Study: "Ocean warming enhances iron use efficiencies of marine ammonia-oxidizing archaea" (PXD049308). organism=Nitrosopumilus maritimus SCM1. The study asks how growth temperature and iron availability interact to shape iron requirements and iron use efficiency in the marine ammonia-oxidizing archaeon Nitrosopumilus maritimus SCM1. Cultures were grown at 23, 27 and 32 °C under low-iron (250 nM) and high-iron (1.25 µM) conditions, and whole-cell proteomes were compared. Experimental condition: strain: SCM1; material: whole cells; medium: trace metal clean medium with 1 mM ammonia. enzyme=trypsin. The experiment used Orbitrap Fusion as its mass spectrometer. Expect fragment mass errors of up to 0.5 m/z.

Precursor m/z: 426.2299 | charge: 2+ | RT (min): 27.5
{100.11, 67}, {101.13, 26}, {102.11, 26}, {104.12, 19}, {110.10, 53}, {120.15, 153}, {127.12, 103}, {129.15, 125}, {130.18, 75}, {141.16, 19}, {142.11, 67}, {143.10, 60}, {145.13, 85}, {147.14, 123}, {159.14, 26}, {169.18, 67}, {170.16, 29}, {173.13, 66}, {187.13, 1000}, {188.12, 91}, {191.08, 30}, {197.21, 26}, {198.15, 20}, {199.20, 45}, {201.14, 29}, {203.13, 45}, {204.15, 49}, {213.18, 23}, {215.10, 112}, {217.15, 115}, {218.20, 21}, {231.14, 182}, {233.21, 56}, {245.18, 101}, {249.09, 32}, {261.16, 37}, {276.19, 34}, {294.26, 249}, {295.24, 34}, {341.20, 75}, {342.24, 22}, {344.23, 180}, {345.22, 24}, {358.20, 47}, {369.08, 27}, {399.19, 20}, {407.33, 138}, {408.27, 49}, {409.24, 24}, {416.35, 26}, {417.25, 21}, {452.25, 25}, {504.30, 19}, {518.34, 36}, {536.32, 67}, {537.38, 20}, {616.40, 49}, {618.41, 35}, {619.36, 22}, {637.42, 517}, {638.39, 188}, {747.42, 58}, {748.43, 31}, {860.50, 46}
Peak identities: a2 (187.13), y5 (637.42), y2 (294.26), y5 iso1 (638.39), imm. F (120.15), y3 (407.33), y1-H2O (129.15), y1 (147.14), b2 (215.10), y4 (536.32), y3 iso1 (408.27), y4-H2O (518.34), y2-H2O (276.19), b2-H2O (197.21), y4 iso1 (537.38)
Top candidate: DVTELFK (99%)
Precursor error: +1.9 ppm | Explained intensity: 54% | Bond coverage: 5 of 6 | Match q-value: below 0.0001 | Organism: Nitrosopumilus maritimus